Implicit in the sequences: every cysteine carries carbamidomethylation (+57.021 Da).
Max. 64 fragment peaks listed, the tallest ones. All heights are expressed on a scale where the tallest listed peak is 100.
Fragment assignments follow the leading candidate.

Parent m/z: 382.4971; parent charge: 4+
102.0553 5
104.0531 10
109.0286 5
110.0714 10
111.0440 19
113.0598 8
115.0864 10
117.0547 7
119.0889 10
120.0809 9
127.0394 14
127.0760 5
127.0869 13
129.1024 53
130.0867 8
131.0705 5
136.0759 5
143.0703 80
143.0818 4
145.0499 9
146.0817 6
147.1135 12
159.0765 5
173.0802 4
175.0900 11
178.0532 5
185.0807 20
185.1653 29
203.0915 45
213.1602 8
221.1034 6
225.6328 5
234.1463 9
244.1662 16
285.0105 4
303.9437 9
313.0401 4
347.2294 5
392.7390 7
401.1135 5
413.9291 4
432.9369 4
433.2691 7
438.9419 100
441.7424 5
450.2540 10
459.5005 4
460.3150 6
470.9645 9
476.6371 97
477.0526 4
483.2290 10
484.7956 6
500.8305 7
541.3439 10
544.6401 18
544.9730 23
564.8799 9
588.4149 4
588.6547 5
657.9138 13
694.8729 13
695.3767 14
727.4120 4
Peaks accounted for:
438.9419  y12^3+
476.6371  y13^3+
129.1024  y1-H2O
185.1653  a2
657.9138  y12^2+
147.1135  y1
564.8799  y10^2+
234.1463  y2
213.1602  b2
130.0867  y1-NH3
500.8305  y9^2+
460.3150  y4
102.0553  imm E
347.2294  y3
588.4149  y5
Rank 1: VLGEKGKNIKIISK
How sure: 0.99
Modified residues: none
Error: +2.4 ppm
Backbone bonds with an ion: 9 of 13
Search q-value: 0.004
Protein: Pyruvate kinase PKM (PKM, P14618)
Protein's organism: Homo sapiens
Observed mass: 1525.959 Da

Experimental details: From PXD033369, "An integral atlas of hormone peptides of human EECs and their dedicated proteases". Taxonomy: Homo sapiens. Experimental condition: genotype: wild type. No protease was used to prepare these peptides. Instrument | Orbitrap Exploris 480.